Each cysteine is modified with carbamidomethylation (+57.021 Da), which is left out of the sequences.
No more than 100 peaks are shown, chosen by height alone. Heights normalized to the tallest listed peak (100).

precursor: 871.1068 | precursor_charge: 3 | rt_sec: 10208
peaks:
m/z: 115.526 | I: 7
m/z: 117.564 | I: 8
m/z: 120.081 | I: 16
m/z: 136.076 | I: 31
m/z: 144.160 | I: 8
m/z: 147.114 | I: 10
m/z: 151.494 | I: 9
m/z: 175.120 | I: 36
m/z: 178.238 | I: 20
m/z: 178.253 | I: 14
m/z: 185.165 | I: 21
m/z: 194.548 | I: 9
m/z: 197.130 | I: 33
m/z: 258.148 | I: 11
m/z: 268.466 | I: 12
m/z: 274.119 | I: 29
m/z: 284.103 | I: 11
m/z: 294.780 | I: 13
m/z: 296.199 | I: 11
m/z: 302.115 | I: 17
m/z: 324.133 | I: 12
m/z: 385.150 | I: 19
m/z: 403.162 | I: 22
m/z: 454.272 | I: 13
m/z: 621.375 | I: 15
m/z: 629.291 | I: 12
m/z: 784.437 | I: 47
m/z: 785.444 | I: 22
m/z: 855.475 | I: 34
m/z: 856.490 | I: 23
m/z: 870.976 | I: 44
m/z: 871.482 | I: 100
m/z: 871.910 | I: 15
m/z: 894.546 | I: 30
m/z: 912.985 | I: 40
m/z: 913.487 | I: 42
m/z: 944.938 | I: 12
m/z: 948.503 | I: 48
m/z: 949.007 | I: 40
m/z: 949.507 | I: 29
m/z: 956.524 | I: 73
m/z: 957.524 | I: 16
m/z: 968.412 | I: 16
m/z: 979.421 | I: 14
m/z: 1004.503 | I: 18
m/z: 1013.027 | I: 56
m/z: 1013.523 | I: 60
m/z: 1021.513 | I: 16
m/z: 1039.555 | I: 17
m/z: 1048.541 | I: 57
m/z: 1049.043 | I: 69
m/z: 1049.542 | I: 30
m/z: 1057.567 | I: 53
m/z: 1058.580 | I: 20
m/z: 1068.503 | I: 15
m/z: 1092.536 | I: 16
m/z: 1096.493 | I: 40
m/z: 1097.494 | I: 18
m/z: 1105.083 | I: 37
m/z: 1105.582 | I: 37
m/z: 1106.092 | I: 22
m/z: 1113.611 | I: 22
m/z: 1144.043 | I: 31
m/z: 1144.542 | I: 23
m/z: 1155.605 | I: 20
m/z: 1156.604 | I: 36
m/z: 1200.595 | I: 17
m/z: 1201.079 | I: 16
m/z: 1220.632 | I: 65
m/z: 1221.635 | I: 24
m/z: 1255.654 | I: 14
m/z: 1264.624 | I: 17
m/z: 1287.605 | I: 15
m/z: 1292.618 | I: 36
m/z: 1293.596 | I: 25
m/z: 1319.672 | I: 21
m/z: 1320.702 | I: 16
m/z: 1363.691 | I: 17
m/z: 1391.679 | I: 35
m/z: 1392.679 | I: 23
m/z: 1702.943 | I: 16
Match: no peptide assigned
Measured neutral mass: 2610.299 Da

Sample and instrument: In terms of species, the sample is from Caenorhabditis elegans. The sample: material: whole body; genotype: wild type; treatment: Pseudomonas lurida MYb11; time: 12 h post L4 (young adult); medium: peptone-free medium plates. Proteins were proteolysed with trypsin. Instrument used: Orbitrap Fusion Lumos. Fragmentation used: HCD.